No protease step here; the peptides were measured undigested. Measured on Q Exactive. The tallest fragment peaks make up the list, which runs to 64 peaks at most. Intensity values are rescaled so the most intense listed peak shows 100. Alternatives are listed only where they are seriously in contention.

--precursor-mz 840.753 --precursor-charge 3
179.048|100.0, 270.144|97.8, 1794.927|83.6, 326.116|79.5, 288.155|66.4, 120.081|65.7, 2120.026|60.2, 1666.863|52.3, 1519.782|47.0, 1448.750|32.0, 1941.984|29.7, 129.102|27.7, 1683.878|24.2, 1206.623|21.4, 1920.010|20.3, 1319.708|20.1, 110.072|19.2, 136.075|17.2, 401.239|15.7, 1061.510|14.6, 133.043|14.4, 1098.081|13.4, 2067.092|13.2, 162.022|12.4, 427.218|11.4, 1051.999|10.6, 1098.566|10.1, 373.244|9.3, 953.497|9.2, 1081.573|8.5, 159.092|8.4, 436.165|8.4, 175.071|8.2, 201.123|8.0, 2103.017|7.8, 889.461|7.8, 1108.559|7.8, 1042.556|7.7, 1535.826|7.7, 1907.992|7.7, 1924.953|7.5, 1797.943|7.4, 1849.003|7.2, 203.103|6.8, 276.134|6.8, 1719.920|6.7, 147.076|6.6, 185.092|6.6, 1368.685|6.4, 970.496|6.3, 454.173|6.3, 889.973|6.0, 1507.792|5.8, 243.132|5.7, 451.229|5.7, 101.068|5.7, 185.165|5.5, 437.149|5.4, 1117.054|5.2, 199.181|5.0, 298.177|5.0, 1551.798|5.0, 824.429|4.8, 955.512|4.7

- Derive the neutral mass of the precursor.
  2519.237 Da, the result of (m/z minus 1.00728) times 3.

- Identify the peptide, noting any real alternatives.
  - SSLLPSLETWKQHVLEAFQFC(cam) (90%)

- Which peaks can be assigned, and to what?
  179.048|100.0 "y1", 270.144|97.8 "b3-H2O", 1794.927|83.6 "?", 326.116|79.5 "y2", 288.155|66.4 "b3", 120.081|65.7 "imm(F)", 2120.026|60.2 "y17", 1666.863|52.3 "?", 1519.782|47.0 "?", 1448.750|32.0 "?", 1941.984|29.7 "?", 129.102|27.7 "?", 1683.878|24.2 "?", 1206.623|21.4 "?", 1920.010|20.3 "b17", 1319.708|20.1 "?", 110.072|19.2 "imm(H)", 136.075|17.2 "?", 401.239|15.7 "b4", 1061.510|14.6 "?", 133.043|14.4 "imm(C(cam))", 1098.081|13.4 "b19 2+", 2067.092|13.2 "b18", 162.022|12.4 "?", 427.218|11.4 "int(PSLE)", 1051.999|10.6 "y17-NH3 2+", 1098.566|10.1 "?", 373.244|9.3 "a4", 953.497|9.2 "?", 1081.573|8.5 "?", 159.092|8.4 "imm(W)", 436.165|8.4 "y3-H2O", 175.071|8.2 "b2", 201.123|8.0 "int(SL)", 2103.017|7.8 "y17-NH3", 889.461|7.8 "?", 1108.559|7.8 "y18-NH3 2+", 1042.556|7.7 "?", 1535.826|7.7 "?", 1907.992|7.7 "?", 1924.953|7.5 "?", 1797.943|7.4 "?", 1849.003|7.2 "b16", 203.103|6.8 "?", 276.134|6.8 "int(FQ)", 1719.920|6.7 "b15", 147.076|6.6 "a2", 185.092|6.6 "int(PS)", 1368.685|6.4 "?", 970.496|6.3 "?", 454.173|6.3 "y3", 889.973|6.0 "?", 1507.792|5.8 "b13", 243.132|5.7 "int(LE)", 451.229|5.7 "?", 101.068|5.7 "?", 185.165|5.5 "?", 437.149|5.4 "y3-NH3", 1117.054|5.2 "y18 2+", 199.181|5.0 "?", 298.177|5.0 "int(LPS)", 1551.798|5.0 "?", 824.429|4.8 "?", 955.512|4.7 "?"

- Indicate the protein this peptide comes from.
  D-3-phosphoglycerate dehydrogenase (Phgdh, Q61753), residues 512 to 532.

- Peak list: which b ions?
  b2, b3, b4, b13, b15, b16, b17, b18 and b19.

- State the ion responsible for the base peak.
  Ion y1 is the peak at m/z 179.048: the last residue (C), charge 1+.